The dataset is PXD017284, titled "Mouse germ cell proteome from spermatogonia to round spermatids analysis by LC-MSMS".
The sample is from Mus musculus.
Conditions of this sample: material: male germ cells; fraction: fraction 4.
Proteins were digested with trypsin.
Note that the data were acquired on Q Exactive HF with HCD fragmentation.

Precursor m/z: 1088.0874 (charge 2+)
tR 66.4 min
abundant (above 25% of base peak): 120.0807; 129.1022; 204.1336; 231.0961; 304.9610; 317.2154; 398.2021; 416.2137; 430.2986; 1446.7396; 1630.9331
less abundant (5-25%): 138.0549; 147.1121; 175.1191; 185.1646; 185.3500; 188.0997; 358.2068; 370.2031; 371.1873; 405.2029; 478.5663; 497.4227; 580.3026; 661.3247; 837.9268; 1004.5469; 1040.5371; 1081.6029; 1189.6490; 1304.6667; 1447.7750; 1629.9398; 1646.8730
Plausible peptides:
1) LSNTLSLDIHENHSLALLGK, probability 90%
Mods: none | Error: -4.3 ppm | Intensity explained: 39% | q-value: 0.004 | From protein: Tripeptidyl-peptidase 2 (Tpp2, Q64514) | Position in protein: 914-933 | Taxon: Mus musculus | Neutral mass: 2174.160 Da
Fragment matches: 129.1022 y1-18 | 398.2021 b4-18 | 204.1336 y2 | 317.2154 y3 | 416.2137 b4 | 430.2986 y4 | 147.1121 y1 | 1081.6029 y10 | 1646.8730 y15 | 837.9268 b15(2+)